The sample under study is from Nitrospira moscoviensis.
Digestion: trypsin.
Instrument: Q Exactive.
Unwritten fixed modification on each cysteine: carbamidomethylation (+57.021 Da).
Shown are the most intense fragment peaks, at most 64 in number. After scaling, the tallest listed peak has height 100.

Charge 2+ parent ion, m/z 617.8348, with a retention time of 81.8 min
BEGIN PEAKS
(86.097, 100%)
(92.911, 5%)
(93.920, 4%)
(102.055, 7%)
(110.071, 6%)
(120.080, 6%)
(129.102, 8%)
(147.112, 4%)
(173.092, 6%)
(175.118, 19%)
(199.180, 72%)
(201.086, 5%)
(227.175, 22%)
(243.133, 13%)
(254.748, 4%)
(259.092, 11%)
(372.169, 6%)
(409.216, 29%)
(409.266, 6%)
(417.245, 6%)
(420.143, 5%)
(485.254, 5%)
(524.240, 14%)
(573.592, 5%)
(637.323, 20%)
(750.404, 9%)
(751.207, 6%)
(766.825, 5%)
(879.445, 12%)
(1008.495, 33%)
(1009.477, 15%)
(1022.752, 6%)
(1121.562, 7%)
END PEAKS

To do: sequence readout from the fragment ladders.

Precursor: m/z 617.8348; charge: 2+; neutral mass: 1233.655 Da.

y series, read from the C-terminus, beginning at water plus a proton (19.018):
y1 175.118: +156.100 = R
y3 409.216: +234.098 = a gap consistent with A + Y, or F + S, or H + P
y4 524.240: +115.024 = D
y5 637.323: +113.083 = L/I
y6 750.404: +113.081 = L/I
y7 879.445: +129.041 = E
y8 1008.495: +129.050 = E
y9 1121.562: +113.067 = L/I
From the last y ion to the whole peptide (MH+): 113.10 = L/I

b ions in order from the N-terminus, measured from a proton (1.007):
b2 227.175: +226.168 = perhaps L/I + L/I
b4 485.254: +258.079 = perhaps E + E

Together the steps give LLEELLD[gap 234.098]R, with each open stretch written as its mass. Leu and Ile weigh the same, so both are written L.

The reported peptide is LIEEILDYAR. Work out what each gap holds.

Gap 234.098 -> YA (234.100)
Whole peptide: calculated 1233.661 Da, measured 1233.655.

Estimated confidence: 0.99
Labelled peaks: 175.118: y1 | 409.216: y3 | 524.240: y4 | 637.323: y5 | 750.404: y6 | 879.445: y7 | 1008.495: y8 | 1121.562: y9 | 227.175: b2 | 485.254: b4 | 199.180: a2 | 243.133: int IE | 259.092: int EE | 372.169: int IEE | 86.097: Imm-L/I | 102.055: Imm-E